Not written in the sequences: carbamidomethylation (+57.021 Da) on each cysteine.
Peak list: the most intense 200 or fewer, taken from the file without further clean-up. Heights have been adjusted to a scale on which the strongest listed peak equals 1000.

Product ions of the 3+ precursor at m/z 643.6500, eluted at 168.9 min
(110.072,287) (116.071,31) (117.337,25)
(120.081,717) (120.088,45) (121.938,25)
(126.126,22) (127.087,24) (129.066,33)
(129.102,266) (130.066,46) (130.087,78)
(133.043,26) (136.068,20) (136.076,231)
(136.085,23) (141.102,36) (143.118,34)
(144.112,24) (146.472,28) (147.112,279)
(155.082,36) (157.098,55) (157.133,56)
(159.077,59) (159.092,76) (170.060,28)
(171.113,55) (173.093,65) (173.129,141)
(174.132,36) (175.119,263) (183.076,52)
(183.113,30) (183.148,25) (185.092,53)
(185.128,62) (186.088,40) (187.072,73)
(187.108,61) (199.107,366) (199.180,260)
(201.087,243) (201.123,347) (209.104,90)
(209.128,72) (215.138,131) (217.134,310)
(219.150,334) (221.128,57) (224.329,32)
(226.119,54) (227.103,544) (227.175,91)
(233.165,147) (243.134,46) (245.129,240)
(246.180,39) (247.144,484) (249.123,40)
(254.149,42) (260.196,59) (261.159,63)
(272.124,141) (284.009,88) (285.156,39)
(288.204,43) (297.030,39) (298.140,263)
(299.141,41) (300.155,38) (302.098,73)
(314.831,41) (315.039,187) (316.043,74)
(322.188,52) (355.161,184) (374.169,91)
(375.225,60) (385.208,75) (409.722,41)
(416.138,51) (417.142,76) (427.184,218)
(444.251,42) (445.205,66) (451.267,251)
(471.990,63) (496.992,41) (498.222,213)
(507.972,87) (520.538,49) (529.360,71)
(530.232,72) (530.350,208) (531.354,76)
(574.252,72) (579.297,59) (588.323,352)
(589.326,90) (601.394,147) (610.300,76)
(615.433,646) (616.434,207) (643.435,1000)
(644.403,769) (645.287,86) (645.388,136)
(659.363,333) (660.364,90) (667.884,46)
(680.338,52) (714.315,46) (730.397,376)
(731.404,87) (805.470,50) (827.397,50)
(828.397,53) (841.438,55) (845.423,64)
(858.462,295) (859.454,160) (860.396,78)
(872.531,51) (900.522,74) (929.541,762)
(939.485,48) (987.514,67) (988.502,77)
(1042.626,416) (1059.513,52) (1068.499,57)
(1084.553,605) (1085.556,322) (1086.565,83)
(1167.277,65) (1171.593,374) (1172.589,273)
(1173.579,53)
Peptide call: FPEAEALSPEQAAHYLR
Probability correct: 0.90
Modified residues: none | Molecular formula: C87H129N23O27 | Theoretical neutral mass: 1927.9428 Da | Precursor mass error: -7.6 ppm | Share of listed intensity explained: 37% | Observed mass: 1927.928 Da
Interpreted peaks: y1 175.119, y2 288.204, y3 451.267, y4 588.323, y5 659.363, y6 730.397, y7 858.462, y8 987.514, y9 1084.553, y10 1171.593, b2 245.129, b3 374.169, b4 445.205, b5 574.252, b6 645.287, y7-17 841.438, b8-18 827.397, a2 217.134, internal-AEA 272.124, internal-PEA 298.140, internal-PEQ 355.161, internal-AEAL 385.208, internal-PEAE 427.184, internal-PEAEA 498.222, immonium H 110.072, immonium F 120.081, immonium Y 136.076, internal-PEA iso1 299.141, y4 iso1 589.326, y5 iso1 660.364, y6 iso1 731.404, b8-18 iso1 828.397, y9 iso1 1085.556, y9 iso2 1086.565, y10 iso1 1172.589

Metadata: organism=Homo sapiens. Experimental condition: strain: HEK293T; material: cells; method: Q Exactive, data-dependent MS/MS. Proteins were cut into peptides with trypsin. Method used for fragmentation: HCD.